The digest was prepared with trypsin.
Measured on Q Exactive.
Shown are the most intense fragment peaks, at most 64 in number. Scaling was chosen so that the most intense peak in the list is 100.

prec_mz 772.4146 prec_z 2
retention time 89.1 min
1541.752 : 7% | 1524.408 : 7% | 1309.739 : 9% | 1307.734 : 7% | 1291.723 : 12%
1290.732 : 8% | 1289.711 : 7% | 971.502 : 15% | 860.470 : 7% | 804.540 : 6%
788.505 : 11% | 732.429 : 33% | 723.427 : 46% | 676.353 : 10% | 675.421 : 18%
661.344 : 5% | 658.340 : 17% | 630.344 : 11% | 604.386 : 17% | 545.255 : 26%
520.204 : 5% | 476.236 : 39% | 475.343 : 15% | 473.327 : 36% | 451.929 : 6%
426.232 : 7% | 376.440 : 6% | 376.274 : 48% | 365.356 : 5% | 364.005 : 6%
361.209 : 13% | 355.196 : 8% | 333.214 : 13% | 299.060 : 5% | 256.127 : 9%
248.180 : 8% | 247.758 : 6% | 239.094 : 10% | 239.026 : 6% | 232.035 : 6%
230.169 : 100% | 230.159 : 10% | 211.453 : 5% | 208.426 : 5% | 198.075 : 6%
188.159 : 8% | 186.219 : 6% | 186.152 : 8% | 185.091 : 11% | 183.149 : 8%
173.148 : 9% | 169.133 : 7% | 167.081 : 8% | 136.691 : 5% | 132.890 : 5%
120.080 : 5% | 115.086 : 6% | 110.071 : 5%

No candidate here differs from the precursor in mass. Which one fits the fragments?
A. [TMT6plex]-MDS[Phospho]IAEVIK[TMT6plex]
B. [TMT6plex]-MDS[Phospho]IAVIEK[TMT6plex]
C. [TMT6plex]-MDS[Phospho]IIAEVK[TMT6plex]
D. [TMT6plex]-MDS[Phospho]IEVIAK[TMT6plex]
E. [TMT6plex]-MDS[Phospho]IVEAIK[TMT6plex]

Choice C ([TMT6plex]-MDS[Phospho]IIAEVK[TMT6plex]). b and y ions with a match: 4 for A, 4 for B, 7 for C, 4 for D and 4 for E.

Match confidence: secure, 99%
Fragment assignments:
376.27,y1 +K[TMT6plex]
475.34,y2 +V
604.39,y3 +E
675.42,y4 +A
788.51,y5 +I
361.21,b1 +[TMT6plex]-M
476.24,b2 +D
545.26,b3-H3PO4
658.34,b4-H3PO4
971.50,b7-H3PO4
333.21,a1
723.43,prec-H3PO4++
230.17,whole tag